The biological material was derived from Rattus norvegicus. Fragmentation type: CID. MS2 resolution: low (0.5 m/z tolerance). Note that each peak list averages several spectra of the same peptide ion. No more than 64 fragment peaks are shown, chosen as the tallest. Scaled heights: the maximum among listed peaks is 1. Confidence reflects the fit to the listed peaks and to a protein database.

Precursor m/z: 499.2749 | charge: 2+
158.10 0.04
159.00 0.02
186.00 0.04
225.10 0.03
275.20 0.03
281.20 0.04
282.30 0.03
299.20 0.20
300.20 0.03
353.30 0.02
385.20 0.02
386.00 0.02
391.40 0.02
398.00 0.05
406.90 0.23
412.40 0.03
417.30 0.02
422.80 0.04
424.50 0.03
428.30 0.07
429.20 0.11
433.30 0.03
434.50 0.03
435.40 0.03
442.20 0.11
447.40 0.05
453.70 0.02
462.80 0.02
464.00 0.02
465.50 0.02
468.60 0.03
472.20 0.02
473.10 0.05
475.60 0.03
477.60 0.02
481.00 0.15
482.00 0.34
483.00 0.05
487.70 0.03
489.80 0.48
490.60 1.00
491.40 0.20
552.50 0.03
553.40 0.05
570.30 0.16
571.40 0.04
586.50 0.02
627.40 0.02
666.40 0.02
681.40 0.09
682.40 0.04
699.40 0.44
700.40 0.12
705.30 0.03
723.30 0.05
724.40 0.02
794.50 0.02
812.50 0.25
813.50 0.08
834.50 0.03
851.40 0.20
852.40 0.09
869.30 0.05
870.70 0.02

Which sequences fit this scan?
NAIEASHKK - 99%

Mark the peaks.
158.10 (a2), 186.00 (b2), 275.20 (y2), 281.20 (b3-18), 299.20 (b3), 406.90 (y7^2+), 412.40 (y3), 428.30 (b4), 442.20 (y8^2+), 490.60 (p-18^2+), 553.40 (y5-17), 570.30 (y5), 571.40 (y5 13C), 586.50 (b6), 681.40 (y6-18), 699.40 (y6), 700.40 (y6 13C), 705.30 (b7-18), 723.30 (b7), 724.40 (b7 13C), 794.50 (y7-18), 812.50 (y7), 813.50 (y7 13C), 834.50 (b8-17), 851.40 (b8), 852.40 (b8 13C)